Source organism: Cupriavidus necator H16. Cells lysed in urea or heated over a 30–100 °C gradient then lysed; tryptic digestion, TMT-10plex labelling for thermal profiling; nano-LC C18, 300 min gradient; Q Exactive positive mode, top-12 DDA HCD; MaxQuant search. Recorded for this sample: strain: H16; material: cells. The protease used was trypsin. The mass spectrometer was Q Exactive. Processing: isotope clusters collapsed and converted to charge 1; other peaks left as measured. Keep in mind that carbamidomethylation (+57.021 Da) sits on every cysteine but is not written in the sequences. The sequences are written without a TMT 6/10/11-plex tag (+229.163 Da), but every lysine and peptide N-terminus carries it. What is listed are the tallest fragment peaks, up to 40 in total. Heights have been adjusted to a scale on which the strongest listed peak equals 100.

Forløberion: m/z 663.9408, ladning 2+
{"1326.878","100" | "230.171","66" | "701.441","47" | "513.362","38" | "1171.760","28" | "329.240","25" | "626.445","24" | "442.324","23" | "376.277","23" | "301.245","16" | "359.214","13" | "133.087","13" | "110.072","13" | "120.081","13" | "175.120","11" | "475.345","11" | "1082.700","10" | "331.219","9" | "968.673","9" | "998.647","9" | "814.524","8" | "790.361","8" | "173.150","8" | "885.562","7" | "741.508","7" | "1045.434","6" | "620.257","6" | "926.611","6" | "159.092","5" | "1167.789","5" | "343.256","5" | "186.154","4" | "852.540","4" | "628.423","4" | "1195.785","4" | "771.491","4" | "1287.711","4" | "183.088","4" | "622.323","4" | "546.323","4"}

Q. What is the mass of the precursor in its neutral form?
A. That works out to 1325.867 Da: (m/z − 1.00728) × 2.

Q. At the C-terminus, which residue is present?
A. Lysine, written K.

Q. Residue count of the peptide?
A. Its length is 8 residues.

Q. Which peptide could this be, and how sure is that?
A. VLALPEVK
Confidence: confident

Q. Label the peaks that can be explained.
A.
mz,ion
230.171,cleaved tag
301.245,a1
329.240,b1
376.277,y1
442.324,b2
475.345,y2
513.362,b3
626.445,b4
701.441,y4
814.524,y5
852.540,b6
885.562,y6
998.647,y7
1326.878,precursor

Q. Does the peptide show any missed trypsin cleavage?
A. It has none.

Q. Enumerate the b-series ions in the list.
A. b1, b2, b3, b4 and b6.